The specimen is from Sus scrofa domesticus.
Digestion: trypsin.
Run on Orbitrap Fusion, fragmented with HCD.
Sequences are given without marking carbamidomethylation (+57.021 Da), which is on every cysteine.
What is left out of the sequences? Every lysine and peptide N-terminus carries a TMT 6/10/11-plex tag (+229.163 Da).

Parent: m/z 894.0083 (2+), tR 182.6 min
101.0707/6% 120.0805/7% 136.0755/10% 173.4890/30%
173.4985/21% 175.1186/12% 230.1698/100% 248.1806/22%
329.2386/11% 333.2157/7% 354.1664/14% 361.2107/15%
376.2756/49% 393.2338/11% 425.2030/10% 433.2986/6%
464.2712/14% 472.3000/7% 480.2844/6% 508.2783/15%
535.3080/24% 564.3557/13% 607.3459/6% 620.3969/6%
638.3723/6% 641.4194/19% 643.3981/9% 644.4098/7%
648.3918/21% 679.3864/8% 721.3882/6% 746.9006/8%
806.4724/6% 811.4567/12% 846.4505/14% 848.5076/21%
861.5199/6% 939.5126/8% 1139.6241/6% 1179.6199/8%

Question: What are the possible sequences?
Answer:
  YAALYQPLFDK (0.99)

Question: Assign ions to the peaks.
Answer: immonium Q at 101.07 | immonium F at 120.08 | immonium Y at 136.08 | intact tag at 230.17 | y1 at 376.28 | b1 at 393.23 | b2 at 464.27 | b3 at 535.31 | a4 at 620.40 | y3 at 638.37 | b4 at 648.39 | b5 at 811.46 | y5 at 848.51 | b6 at 939.51 | y7 at 1139.62
Likely co-fragmented peptide: MFVGGLSWDTSK, charge 2, m/z 893.48; its peaks: b2 at 508.28 | y3 at 564.36 | b3 at 607.35 | y4 at 679.39 | b5 at 721.39 | y9 at 1179.62